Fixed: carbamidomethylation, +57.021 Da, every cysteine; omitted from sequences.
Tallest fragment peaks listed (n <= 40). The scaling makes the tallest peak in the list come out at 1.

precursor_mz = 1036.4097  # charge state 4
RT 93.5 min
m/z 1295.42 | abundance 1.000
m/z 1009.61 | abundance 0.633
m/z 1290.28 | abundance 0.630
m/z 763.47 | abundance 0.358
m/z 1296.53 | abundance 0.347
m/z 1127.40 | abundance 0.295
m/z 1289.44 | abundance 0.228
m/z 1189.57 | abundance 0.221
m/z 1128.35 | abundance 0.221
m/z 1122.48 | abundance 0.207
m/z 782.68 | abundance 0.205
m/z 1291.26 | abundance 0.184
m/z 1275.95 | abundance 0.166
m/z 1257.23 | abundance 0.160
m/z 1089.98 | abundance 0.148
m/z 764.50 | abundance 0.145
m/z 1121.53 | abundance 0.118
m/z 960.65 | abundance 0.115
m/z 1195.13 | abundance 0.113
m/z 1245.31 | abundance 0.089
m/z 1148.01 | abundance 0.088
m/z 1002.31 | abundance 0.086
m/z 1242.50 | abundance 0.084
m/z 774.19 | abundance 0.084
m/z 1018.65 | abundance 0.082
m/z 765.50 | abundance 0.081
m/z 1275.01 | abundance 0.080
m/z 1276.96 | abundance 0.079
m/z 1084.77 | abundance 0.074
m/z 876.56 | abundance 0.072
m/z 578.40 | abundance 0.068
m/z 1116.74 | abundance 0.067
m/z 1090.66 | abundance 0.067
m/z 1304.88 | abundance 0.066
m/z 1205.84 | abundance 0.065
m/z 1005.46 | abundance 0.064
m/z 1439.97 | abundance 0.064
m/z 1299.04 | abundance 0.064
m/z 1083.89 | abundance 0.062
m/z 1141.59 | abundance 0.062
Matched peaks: y5 (578.40); y7 (763.47); y7 M+1 (764.50); y14(2+) or b13(2+) (782.68); y8 (876.56); b17(2+) (1005.46); b29(3+) (1127.40); y30(3+) (1141.59); y31(3+) (1195.13); b10-NH3 or b32(3+) (1242.50); b22(2+) (1290.28); b25(2+) (1439.97)
Call: CVDGQCICHEGFTGLDCGQHSCPSDCNNLGQCVSGR via the M+1 peak
Assignment confidence: favoured
Next best: CVDGQCICHEGFTGLDCGQHSCPSDCN[+0.9840]NLGQCVSGR [outside chance]; CVDGQCICHEGFTGLDCGQHSCPSDCNN[+0.9840]LGQCVSGR [outside chance]; CVDGQ[+0.9840]CICHEGFTGLDCGQHSCPSDCNNLGQCVSGR [outside chance]
From protein: Tenascin (TNC, P24821)
Organism: Homo sapiens

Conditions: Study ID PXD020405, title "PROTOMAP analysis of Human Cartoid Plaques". Material from Homo sapiens was analysed. Sample details: material: carotid atherosclerotic plaque tissue; clinical group: carotid atherosclerosis; method: SDS-PAGE in-gel tryptic digest, label-free LC-MS/MS; fraction: gel band 1. Digestion of the proteins employed trypsin. Spectra were acquired by CID fragmentation. Fragment m/z values are accurate only to about 0.5.